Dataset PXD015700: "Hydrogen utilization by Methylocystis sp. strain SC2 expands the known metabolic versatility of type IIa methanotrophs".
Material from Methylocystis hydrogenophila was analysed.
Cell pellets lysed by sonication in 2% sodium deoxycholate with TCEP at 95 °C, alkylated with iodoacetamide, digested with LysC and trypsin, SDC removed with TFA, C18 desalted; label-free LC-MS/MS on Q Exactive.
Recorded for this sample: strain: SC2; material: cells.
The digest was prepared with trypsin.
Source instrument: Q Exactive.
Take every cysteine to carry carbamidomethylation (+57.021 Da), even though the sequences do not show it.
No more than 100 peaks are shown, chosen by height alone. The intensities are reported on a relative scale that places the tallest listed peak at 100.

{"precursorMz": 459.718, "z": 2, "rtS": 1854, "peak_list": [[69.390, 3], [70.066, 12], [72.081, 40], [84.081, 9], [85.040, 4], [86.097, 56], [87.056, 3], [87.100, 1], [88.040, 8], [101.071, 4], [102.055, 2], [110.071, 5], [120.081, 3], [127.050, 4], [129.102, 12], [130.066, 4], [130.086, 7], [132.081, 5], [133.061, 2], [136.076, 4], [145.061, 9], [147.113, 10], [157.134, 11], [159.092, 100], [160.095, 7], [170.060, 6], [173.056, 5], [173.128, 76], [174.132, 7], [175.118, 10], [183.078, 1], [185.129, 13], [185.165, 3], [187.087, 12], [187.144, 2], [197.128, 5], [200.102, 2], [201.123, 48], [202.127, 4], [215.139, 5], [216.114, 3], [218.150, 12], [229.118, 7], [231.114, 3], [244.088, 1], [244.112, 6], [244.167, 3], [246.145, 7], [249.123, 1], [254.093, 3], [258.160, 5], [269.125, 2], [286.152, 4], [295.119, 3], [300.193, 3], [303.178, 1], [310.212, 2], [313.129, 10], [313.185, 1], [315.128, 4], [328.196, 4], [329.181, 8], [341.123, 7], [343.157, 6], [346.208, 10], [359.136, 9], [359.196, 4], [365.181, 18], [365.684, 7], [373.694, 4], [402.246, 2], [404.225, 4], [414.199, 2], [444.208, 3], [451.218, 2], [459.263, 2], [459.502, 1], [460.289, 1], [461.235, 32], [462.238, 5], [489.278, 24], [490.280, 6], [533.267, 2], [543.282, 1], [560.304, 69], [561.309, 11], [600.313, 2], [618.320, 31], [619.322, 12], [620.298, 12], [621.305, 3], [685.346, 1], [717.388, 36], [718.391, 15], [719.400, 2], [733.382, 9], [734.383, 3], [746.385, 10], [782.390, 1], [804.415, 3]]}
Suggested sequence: DGWVDQAK, 95%
Monoisotopic mass: 917.4243 Da | Share of listed intensity explained: 45% | Cleavages seen: 5 of 7 | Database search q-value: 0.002 | Source protein: Small ribosomal subunit protein uS2 (rpsB, A0A3G8M3G0) | Location: 338-345 | Residues the ladder does not order: D1-G2, V4-D5
Annotation: 72.08 = Imm-V; 84.08 = Imm-K-NH3; 88.04 = a1; 101.07 = Imm-Q; 129.10 = y1-H2O; 130.09 = y1-NH3; 145.06 = a2; 147.11 = y1; 159.09 = Imm-W; 160.10 = Imm-W 13C; 173.06 = b2; 200.10 = internal QA; 201.12 = y2-NH3; 202.13 = y2-NH3 13C; 218.15 = y2; 315.13 = internal DQA; 328.20 = y3-H2O; 329.18 = y3-NH3; 341.12 = b3-H2O; 346.21 = y3; 359.14 = b3; 365.18 = y6-NH3(2+); 365.68 = y6-NH3(2+) 13C; 373.69 = y6(2+); 414.20 = internal VDQA; 444.21 = y4-NH3; 543.28 = y5-NH3; 560.30 = y5; 561.31 = y5 13C; 746.39 = y6